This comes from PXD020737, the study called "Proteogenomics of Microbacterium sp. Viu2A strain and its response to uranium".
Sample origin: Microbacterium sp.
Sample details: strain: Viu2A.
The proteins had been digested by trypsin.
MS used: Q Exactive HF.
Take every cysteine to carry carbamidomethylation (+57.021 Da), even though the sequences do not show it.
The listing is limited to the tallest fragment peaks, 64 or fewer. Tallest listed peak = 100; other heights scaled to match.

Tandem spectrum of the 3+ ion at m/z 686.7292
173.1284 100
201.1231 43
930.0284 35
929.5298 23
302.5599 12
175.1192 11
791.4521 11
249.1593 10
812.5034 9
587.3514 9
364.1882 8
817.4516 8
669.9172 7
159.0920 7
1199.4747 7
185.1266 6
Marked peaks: y1 (175.1192); y8 (812.5034); y13^2+ (669.9172); y15^2+ (791.4521); y17^2+ (929.5298); b2 (201.1231); b3 (364.1882); a2 (173.1284); y17^2+ 13C (930.0284)
Interpretation: TVYLQDGTLRVPVGATLVR
Confidence: 90%
Other possibilities: nothing close
PTMs: none
Intensity explained: 81%
Cleavages seen: 6 of 18
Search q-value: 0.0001
Order not shown by the fragments: T1-V2, Q5-D6, G7-V11, P12-V18